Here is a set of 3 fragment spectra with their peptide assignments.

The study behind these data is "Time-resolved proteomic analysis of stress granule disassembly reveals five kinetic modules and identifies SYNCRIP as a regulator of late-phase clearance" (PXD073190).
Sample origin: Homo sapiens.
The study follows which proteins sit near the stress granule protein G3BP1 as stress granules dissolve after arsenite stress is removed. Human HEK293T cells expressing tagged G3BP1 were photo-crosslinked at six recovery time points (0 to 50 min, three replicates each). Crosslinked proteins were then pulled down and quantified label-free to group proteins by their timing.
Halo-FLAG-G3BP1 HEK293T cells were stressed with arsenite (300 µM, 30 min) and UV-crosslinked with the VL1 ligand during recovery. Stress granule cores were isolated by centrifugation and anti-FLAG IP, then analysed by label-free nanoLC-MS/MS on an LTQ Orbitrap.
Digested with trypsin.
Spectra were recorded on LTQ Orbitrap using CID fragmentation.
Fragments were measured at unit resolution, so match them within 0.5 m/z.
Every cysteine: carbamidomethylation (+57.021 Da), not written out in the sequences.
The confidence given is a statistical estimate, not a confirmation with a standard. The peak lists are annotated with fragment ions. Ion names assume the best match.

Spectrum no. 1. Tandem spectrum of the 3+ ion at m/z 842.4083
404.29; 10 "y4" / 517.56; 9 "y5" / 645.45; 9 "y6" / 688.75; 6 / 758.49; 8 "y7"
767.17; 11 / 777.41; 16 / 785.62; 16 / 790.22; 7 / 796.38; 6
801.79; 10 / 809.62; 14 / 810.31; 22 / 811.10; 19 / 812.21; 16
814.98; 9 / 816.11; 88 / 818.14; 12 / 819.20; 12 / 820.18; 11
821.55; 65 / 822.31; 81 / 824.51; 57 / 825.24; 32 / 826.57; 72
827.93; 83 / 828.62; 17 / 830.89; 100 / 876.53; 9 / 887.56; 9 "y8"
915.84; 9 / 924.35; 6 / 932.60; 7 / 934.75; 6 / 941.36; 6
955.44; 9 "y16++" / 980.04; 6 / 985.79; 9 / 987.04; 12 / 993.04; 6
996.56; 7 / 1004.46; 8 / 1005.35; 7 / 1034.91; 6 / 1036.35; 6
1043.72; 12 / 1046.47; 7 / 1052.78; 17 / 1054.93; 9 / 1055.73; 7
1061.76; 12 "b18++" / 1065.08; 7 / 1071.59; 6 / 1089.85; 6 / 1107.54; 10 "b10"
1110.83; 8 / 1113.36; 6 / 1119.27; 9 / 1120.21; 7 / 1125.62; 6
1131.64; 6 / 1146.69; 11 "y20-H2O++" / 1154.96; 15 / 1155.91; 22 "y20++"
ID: SKAEAESLYQSKYEELQITAGR with an aluminium ion in place of three protons (+23.958 Da); the site is not settled
Probability: 90%
Not ruled out: nothing close

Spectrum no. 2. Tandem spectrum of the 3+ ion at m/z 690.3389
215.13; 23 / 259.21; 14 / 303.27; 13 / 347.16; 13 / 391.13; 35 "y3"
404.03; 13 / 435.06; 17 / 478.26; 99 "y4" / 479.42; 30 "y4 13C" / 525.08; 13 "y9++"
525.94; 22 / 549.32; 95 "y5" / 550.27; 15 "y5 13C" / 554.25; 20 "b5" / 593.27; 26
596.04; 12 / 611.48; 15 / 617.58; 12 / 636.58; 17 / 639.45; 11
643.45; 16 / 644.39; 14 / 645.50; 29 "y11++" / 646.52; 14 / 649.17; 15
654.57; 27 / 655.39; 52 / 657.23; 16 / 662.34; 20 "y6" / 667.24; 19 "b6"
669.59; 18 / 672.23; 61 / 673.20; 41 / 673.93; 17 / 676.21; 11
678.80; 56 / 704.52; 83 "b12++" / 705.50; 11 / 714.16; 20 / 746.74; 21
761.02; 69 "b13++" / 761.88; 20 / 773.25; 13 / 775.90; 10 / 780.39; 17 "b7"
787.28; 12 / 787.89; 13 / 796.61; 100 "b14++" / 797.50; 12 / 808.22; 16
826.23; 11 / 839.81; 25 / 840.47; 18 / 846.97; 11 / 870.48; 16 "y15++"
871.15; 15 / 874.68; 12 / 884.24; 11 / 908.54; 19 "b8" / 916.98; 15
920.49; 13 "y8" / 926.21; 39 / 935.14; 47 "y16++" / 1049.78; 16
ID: SLEAEILQLQEELASSER with an aluminium ion in place of three protons (+23.958 Da) (unlocalised)
Probability: 90%
Not ruled out: nothing close

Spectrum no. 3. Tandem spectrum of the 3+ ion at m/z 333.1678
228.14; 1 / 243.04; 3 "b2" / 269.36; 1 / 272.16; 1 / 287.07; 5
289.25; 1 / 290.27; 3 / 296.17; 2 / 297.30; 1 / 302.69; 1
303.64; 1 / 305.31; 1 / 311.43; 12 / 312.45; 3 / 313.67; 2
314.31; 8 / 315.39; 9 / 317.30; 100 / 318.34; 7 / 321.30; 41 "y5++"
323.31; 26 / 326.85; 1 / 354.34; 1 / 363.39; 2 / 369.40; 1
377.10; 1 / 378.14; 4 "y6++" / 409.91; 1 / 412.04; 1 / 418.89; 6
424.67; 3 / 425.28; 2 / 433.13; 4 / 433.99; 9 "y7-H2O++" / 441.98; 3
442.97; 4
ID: IEISELNR plus an aluminium ion in place of three protons (+23.958 Da), site not determined
Probability: 90%
Not ruled out: nothing close